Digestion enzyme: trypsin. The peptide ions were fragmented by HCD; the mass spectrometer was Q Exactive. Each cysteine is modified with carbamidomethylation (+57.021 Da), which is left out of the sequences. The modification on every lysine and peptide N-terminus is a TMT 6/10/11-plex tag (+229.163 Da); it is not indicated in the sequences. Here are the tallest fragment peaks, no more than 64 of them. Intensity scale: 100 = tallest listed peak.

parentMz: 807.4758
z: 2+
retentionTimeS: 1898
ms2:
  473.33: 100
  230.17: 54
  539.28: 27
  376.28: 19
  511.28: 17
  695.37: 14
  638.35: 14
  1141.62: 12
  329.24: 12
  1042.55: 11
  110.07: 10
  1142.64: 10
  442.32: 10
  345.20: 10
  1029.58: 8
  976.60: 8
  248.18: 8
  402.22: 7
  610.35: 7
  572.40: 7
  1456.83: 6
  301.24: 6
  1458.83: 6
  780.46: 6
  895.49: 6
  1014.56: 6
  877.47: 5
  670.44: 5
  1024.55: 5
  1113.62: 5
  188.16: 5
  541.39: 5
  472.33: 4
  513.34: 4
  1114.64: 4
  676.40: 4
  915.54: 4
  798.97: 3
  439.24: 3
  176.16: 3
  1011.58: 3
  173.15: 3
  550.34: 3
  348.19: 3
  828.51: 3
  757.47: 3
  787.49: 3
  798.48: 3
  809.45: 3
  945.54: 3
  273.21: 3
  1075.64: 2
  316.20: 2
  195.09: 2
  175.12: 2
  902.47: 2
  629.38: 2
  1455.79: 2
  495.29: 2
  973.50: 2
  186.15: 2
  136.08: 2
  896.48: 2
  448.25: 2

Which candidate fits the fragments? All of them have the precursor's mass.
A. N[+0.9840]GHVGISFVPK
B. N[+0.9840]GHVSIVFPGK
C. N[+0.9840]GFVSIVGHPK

Choice A (N[+0.9840]GHVGISFVPK). b and y ions that find a matching peak: 14 for A, 6 for B and 5 for C.

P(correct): 0.99
Peak annotations: 376.28 -> y1; 473.33 -> y2; 572.40 -> y3; 976.60 -> y7; 345.20 -> b1; 402.22 -> b2; 539.28 -> b3; 638.35 -> b4; 695.37 -> b5; 348.19 -> b5++; 895.49 -> b7; 448.25 -> b7++; 1042.55 -> b8; 1141.62 -> b9; 877.47 -> b7-H2O; 439.24 -> b7-H2O++; 1024.55 -> b8-H2O; 511.28 -> a3; 610.35 -> a4; 1014.56 -> a8; 1113.62 -> a9; 195.09 -> internal GH; 110.07 -> imm. H; 230.17 -> tag ion